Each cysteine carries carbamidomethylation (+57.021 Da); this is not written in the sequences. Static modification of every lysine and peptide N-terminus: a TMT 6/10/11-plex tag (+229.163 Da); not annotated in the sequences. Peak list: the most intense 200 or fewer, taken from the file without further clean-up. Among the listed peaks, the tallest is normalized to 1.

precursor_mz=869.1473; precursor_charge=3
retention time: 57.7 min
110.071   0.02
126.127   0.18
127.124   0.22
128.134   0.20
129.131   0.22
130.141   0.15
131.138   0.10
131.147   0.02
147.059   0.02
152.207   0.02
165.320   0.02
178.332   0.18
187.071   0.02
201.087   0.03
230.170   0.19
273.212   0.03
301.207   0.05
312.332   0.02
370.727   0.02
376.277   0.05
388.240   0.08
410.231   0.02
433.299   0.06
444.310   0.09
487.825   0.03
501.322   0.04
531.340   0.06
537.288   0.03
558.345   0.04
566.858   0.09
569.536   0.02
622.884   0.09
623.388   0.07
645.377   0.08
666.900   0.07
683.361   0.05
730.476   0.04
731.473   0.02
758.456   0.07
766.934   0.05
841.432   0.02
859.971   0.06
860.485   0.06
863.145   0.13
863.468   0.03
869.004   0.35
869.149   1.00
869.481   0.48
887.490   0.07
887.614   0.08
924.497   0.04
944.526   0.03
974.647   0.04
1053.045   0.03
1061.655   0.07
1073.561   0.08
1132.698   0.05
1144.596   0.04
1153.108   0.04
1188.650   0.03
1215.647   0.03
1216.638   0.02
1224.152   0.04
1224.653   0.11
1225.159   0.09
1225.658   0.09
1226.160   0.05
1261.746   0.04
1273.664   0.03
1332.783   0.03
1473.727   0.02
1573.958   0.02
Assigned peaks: 126.127 [reporter], 127.124 [reporter], 128.134 [reporter], 129.131 [reporter], 130.141 [reporter], 131.138 [reporter], 131.147 [reporter], 187.071 [int(EG)], 201.087 [int(EA)], 230.170 [cleaved tag], 273.212 [a1], 301.207 [b1], 376.277 [y1], 388.240 [b2], 433.299 [y2], 444.310 [y4++], 487.825 [y5++], 501.322 [b3], 531.340 [y6++], 558.345 [b4], 566.858 [y7++], 645.377 [b5], 666.900 [y9++], 758.456 [b6], 766.934 [y11++], 859.971 [y13++], 863.145 [prec-H2O+++], 863.468 [prec-NH3+++], 869.149 [prec+++], 869.481 [prec+++ M+1], 887.490 [b7], 887.614 [y4], 924.497 [y14++], 944.526 [b8], 974.647 [y5], 1053.045 [y17++], 1061.655 [y6], 1073.561 [b9], 1132.698 [y7], 1144.596 [b10], 1153.108 [y19++], 1261.746 [y8], 1273.664 [b11], 1332.783 [y9], 1473.727 [b13]
Sequence: ASLGSLEGEAEAEASSPKGK, firm
Molecular formula: C103[13C]12H192N25[15N]3O39; Calculated mass: 2604.4215 Da; Precursor mass error: -0.6 ppm; From protein: Neuroblast differentiation-associated protein AHNAK (AHNAK, Q09666); Residues: 5748-5767; Neutral mass: 2604.420 Da; Residues the ladder does not order: P17-K18

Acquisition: Sample from Homo sapiens. The sample: material: cultured cells. Proteins were proteolysed with trypsin. The peptide ions were fragmented by HCD; the mass spectrometer was Orbitrap Fusion Lumos.